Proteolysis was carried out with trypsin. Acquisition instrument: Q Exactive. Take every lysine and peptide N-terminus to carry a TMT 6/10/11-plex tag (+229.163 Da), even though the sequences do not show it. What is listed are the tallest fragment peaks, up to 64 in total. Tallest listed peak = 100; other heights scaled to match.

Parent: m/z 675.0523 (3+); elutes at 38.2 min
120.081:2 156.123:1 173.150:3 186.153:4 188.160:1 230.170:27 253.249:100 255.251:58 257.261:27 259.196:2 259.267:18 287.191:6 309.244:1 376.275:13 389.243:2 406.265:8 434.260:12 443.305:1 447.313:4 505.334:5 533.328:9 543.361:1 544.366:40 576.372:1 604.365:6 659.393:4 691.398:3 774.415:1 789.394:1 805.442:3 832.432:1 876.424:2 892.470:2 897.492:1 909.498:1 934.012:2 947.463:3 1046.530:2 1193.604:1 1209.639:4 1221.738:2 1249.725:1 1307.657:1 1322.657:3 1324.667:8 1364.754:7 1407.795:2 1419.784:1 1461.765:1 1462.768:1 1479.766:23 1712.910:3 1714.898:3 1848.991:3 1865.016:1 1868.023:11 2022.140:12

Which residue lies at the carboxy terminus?
Lysine (K).

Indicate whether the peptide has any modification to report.
No, none to report.

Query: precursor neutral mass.
2022.135 Da, which is the difference m/z − 1.00728 multiplied by 3.

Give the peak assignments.
imm. F at 120.081, tag ion at 230.170, a1 at 259.196, b1 at 287.191, y1 at 376.275, a2 at 406.265, b2 at 434.260, y2 at 447.313, a3 at 505.334, b3 at 533.328, y3 at 544.366, a4 at 576.372, b4 at 604.365, y4 at 659.393, b5 at 691.398, y5 at 774.415, b6 at 805.442, b7 at 892.470, a8 at 1221.738, b8 at 1249.725, b9 at 1364.754, y9 at 1419.784, b10-H2O at 1461.765, b10-NH3 at 1462.768

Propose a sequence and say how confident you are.
* GFVASNSKDDPAK, 99%

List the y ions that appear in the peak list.
y1, y2, y3, y4, y5 and y9.